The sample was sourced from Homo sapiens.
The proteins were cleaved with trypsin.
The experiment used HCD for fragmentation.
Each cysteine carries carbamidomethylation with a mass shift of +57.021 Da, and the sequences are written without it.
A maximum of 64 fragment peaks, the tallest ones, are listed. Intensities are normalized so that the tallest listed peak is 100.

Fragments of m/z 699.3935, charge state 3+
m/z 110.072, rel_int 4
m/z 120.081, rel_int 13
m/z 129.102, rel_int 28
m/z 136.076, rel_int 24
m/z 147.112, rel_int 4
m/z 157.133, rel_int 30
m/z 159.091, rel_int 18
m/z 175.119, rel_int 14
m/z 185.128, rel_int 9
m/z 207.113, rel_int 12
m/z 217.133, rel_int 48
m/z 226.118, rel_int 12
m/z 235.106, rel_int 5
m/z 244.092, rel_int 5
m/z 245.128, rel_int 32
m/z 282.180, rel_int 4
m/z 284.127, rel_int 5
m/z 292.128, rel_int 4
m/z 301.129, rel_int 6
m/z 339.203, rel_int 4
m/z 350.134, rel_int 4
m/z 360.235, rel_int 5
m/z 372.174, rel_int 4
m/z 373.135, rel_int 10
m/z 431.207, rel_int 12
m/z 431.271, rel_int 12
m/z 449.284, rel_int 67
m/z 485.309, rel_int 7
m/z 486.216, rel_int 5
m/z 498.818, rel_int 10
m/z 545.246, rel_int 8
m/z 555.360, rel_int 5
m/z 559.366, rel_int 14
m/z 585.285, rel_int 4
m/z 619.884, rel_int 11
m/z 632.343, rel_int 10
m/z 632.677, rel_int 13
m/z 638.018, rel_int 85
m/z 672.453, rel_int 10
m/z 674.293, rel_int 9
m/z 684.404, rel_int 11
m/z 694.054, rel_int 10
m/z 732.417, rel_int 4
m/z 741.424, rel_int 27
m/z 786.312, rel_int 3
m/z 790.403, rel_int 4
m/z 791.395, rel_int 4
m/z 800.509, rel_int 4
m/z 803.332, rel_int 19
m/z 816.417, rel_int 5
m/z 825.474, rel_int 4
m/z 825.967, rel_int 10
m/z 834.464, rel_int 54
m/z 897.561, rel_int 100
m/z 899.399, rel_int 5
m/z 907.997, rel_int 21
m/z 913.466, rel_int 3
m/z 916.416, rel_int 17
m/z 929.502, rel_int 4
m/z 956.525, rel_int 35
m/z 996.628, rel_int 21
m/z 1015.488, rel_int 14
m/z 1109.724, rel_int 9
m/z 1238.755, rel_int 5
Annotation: F immonium 120.081 | a2 157.133 | W immonium 159.091 | y1 175.119 | b2 185.128 | internal-PF-CO 217.133 | internal-PQ 226.118 | internal-NE 244.092 | internal-PF 245.128 | b3 282.180 | internal-WN 301.129 | internal-PQI 339.203 | y3 360.235 | internal-EEI 372.174 | internal-NEE 373.135 | internal-PFW 431.207 | y4 431.271 | y8++ 449.284 | internal-NEEI 486.216 | y9++ 498.818 | internal-PFWN 545.246 | y10++ 555.360 | y5 559.366 | y11++ 619.884 | y16+++ 638.018 | y6 672.453 | internal-PFWNE 674.293 | y12++ 684.404 | y13-H2O++ 732.417 | y13++ 741.424 | y7 800.509 | internal-PFWNEE 803.332 | y14++ 834.464 | y8 897.561 | y15++ 907.997 | y16++ 956.525 | y9 996.628 | y11 1238.755
Rank 1: ALPFWNEEIVPQIKAGKR, 99%
Modifications: none; Calculated monoisotopic mass: 2095.1578 Da; Error: +0.4 ppm; Cleavages seen: 15 of 17; From protein: Phosphoglycerate mutase 2 (PGAM2, P15259); Protein positions: 163-180; Taxon: Homo sapiens; Measured neutral mass: 2095.159 Da